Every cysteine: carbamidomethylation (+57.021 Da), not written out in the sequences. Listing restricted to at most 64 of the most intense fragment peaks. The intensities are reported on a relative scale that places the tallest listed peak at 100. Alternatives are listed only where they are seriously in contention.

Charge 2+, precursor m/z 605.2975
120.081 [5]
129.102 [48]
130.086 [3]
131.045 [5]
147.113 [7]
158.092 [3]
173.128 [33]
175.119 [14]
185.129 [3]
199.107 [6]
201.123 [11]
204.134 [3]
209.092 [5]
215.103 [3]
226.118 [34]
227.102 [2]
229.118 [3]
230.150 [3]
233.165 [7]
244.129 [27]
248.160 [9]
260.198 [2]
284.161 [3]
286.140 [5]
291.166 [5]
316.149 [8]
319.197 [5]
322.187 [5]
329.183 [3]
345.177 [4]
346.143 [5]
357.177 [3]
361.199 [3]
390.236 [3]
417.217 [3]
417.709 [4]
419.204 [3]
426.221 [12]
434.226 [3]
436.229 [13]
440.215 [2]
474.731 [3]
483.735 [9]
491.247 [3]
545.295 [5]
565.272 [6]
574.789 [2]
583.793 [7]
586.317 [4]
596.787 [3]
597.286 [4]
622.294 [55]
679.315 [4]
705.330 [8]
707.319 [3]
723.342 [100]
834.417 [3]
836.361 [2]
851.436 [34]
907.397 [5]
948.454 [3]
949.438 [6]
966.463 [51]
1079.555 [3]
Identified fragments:
120.081 → immonium F
131.045 → b(1)
158.092 → y(1)-NH3
175.119 → y(1)
201.123 → int(ID-CO)
226.118 → b(2)-H2O
229.118 → int(ID)
230.150 → int(KT)
244.129 → b(2)
286.140 → b(5)-NH3²⁺
322.187 → y(2)
345.177 → int(DKT)
417.217 → y(7)-H2O²⁺
417.709 → y(7)-NH3²⁺
419.204 → y(3)-NH3
426.221 → y(7)²⁺
436.229 → y(3)
474.731 → y(8)-H2O²⁺
483.735 → y(8)²⁺
565.272 → y(4)
596.787 → prec-NH3²⁺
622.294 → y(5)
705.330 → y(6)-H2O
723.342 → y(6)
834.417 → y(7)-NH3
851.436 → y(7)
948.454 → y(8)-H2O
949.438 → y(8)-NH3
966.463 → y(8)
1079.555 → y(9)
Call: (carb)-SIDKTGENFR [confident, 99%]
Elemental formula: C50H80N16O19; Calculated monoisotopic mass: 1208.5786 Da; Precursor error: +1.6 ppm; Cleavages seen: 9 of 9; Source protein: Small ribosomal subunit protein eS4, X isoform (RPS4X, P62701); Protein positions: 91-100; Residues the ladder does not order: none

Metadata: Organism: Homo sapiens. Experimental condition: clinical group: histologically normal; time: fetal; material: ovary; extract: basic reversed-phase peptide fractionation; method: basic reversed-phase fractionation, LTQ Orbitrap Elite; fraction: 22. Fragmentation technique: HCD.